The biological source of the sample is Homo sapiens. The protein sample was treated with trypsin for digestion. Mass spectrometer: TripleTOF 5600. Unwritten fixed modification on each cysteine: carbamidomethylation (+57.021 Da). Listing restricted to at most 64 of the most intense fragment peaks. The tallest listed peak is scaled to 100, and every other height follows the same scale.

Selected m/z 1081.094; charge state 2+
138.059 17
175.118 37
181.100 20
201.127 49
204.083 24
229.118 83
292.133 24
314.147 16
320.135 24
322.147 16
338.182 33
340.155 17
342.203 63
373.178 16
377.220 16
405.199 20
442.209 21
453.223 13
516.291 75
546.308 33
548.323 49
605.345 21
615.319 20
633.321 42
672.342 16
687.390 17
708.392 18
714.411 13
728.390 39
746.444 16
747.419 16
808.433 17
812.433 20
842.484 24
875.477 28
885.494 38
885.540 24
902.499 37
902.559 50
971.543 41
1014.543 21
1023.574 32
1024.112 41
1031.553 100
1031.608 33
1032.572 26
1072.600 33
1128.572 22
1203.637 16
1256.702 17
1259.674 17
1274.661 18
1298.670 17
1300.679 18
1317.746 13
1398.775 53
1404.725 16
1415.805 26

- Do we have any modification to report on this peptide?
  No, there is none to report.

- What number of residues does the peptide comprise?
  The peptide has 19 residues.

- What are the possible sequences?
  DLLFGSIVAVDEPTRPIYR [confident]

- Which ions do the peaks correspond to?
  * 175.12 = y1
* 338.18 = y2
* 548.32 = y4
* 1031.55 = y8
* 708.39 = y12++
* 808.43 = y14++
* 1023.57 = y18++
* 229.12 = b2
* 342.20 = b3
* 633.32 = b6
* 1259.67 = b12
* 687.39 = y5-NH3
* 885.49 = y7-NH3
* 1014.54 = y8-NH3
* 1128.57 = y9-H2O
* 1298.67 = y11-H2O
* 615.32 = b6-H2O
* 728.39 = b7-H2O
* 201.13 = a2

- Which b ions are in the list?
  b2, b3, b6 and b12.